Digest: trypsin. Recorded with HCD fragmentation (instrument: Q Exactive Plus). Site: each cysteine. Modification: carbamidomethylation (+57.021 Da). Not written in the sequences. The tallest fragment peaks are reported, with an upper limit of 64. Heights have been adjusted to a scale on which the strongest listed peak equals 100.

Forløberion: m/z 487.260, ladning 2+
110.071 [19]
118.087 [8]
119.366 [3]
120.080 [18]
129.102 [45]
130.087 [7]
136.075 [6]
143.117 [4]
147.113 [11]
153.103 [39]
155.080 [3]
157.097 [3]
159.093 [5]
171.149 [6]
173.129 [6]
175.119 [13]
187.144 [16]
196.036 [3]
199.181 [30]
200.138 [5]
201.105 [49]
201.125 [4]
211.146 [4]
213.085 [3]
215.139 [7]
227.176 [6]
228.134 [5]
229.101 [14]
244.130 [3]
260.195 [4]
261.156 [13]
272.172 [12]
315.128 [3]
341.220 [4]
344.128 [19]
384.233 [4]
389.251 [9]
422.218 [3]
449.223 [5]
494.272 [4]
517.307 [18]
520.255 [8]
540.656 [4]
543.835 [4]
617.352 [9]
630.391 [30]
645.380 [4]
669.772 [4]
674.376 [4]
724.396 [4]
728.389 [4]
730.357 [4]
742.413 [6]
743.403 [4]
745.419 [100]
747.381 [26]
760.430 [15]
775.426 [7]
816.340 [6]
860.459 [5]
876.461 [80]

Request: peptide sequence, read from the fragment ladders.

Precursor m/z 487.260 at 2+ works out to 972.505 Da neutral mass.

Here is the y series, read from the C-terminus and starting from water plus a proton (19.018):
y1 175.119: +156.101 = R
y3 389.251: +214.132 = maybe L/I + T; order not shown
y4 517.307: +128.056 = Q
y5 630.391: +113.084 = L/I
y6 745.419: +115.028 = D
y7 876.461: +131.042 = M
Gap between the last y ion and the whole peptide (MH+): 97.05 = P

In the b series, reading runs from the N-terminus and begins at a proton (1.007):
b2 229.101: +228.094 = maybe D + L/I, or E + V, or M + P, or N + N; order not shown
b3 344.128: +115.027 = D

These steps get as far as PMDLQ(214.132 Da)R, leaving the gaps open. L stands for leucine or isoleucine, which have the same mass.

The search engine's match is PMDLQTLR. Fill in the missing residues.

The gap of 214.132 is TL, calculated 214.132.
The peptide's calculated mass is 972.506 Da.

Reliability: 99%
Identified fragments:
| m/z | ion |
|---|---|
| 175.119 | y1 |
| 389.251 | y3 |
| 517.307 | y4 |
| 630.391 | y5 |
| 745.419 | y6 |
| 876.461 | y7 |
| 229.101 | b2 |
| 344.128 | b3 |
| 728.389 | y6-NH3 |
| 201.105 | a2 |
| 187.144 | int TL-CO |
| 215.139 | int TL |